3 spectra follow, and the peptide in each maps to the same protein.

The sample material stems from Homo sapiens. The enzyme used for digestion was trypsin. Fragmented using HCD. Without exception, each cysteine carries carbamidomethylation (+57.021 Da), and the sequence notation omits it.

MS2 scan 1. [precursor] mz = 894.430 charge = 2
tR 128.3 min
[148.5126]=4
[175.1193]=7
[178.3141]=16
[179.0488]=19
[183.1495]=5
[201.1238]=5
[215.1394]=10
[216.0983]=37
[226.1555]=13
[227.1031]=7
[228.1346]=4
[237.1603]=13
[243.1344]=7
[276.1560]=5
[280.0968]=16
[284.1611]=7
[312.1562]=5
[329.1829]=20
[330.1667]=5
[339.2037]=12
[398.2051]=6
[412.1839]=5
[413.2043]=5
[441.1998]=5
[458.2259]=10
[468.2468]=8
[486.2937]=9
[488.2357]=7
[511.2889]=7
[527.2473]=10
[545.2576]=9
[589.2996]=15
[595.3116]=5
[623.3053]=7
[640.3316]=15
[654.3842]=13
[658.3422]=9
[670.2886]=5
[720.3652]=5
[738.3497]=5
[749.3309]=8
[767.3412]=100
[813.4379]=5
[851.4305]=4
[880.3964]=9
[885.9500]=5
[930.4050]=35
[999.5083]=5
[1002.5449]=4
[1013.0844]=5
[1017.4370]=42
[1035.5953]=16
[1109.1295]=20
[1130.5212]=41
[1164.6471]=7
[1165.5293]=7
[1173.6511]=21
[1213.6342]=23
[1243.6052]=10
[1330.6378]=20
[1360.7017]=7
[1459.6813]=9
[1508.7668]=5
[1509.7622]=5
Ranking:
- TNLESILSYPKDFTC	very strong
Interpreted peaks: {"179.0488": "y1", "201.1238": "int SI", "215.1394": "int LE-CO", "216.0983": "b2", "226.1555": "int PK", "228.1346": "int NL", "243.1344": "int LE", "280.0968": "y2", "312.1562": "b3-NH3", "329.1829": "b3", "330.1667": "int LES", "441.1998": "b4-NH3", "458.2259": "b4", "527.2473": "b5-H2O", "545.2576": "b5", "589.2996": "int PKDFT", "640.3316": "b6-H2O", "658.3422": "b6", "670.2886": "y5", "749.3309": "y6-H2O", "767.3412": "y6", "930.4050": "y7", "1017.4370": "y8", "1130.5212": "y9", "1243.6052": "y10", "1330.6378": "y11", "1459.6813": "y12", "1508.7668": "b13", "1509.7622": "b13 13C"}

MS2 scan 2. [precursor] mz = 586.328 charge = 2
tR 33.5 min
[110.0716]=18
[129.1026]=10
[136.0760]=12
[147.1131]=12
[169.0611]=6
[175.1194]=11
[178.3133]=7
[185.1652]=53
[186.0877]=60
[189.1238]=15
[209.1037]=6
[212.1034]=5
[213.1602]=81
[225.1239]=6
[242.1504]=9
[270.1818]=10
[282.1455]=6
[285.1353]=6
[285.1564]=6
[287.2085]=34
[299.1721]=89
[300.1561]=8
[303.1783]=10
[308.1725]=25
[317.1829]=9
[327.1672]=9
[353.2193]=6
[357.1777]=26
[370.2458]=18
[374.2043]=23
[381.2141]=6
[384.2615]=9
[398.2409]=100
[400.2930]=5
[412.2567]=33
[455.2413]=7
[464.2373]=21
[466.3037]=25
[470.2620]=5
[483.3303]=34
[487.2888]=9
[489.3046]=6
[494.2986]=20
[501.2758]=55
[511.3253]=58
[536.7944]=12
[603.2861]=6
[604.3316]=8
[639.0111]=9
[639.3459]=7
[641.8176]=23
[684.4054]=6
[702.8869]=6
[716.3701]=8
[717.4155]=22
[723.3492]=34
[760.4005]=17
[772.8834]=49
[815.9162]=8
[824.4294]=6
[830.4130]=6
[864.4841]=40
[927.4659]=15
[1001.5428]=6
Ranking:
- VAHFIDQTLK	very strong
Interpreted peaks: {"110.0716": "immonium H", "129.1026": "y1-H2O", "147.1131": "y1", "308.1725": "b3", "455.2413": "b4", "489.3046": "y4", "501.2758": "y8++", "536.7944": "y9++", "604.3316": "y5", "717.4155": "y6", "864.4841": "y7", "1001.5428": "y8"}

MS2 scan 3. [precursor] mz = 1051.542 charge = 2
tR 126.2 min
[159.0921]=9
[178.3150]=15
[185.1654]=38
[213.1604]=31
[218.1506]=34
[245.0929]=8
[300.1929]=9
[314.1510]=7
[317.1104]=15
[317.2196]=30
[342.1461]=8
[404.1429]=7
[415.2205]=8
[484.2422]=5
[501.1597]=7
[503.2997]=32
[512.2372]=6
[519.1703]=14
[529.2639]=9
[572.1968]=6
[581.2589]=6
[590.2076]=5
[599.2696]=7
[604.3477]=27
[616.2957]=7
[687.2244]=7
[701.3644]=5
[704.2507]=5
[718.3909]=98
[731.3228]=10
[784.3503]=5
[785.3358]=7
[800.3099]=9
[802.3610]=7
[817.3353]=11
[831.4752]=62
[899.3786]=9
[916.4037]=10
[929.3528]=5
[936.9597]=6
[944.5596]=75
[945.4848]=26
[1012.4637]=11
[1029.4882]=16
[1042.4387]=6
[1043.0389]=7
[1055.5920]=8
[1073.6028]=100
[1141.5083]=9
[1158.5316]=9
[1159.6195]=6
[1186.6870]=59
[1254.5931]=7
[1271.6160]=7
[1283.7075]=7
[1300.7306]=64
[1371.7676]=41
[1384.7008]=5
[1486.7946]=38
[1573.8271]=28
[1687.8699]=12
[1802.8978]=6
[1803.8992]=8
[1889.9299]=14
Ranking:
- VLSN(+0.98)NSDANLELINTWVAK	very strong
Interpreted peaks: {"159.0921": "immonium W", "185.1654": "a2", "213.1604": "b2", "218.1506": "y2", "300.1929": "b3", "317.1104": "int SN(+0.98)N", "317.2196": "y3", "404.1429": "int SN(+0.98)NS", "415.2205": "b4", "503.2997": "y4", "512.2372": "b5-NH3", "529.2639": "b5", "599.2696": "b6-NH3", "604.3477": "y5", "616.2957": "b6", "701.3644": "y6-NH3", "718.3909": "y6", "731.3228": "b7", "784.3503": "b8-H2O", "785.3358": "b8-NH3", "802.3610": "b8", "831.4752": "y7", "899.3786": "b9-NH3", "916.4037": "b9", "936.9597": "y17-NH3++", "944.5596": "y8", "1012.4637": "b10-NH3", "1029.4882": "b10", "1043.0389": "prec-NH3++", "1055.5920": "y9-H2O", "1073.6028": "y9", "1141.5083": "b11-NH3", "1158.5316": "b11", "1186.6870": "y10", "1254.5931": "b12-NH3", "1271.6160": "b12", "1283.7075": "y11-NH3", "1300.7306": "y11", "1371.7676": "y12", "1384.7008": "b13", "1486.7946": "y13", "1573.8271": "y14", "1687.8699": "y15", "1802.8978": "y16", "1803.8992": "y16 13C", "1889.9299": "y17"}

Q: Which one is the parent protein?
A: Plasma protease C1 inhibitor (SERPING1, P05155).

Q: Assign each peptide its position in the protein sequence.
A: TNLESILSYPKDFTC (191-205), VLSNNSDANLELINTWVAK (250-268), VAHFIDQTLK (332-341).

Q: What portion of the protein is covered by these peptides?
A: 44 of 500 amino acid residues (9%).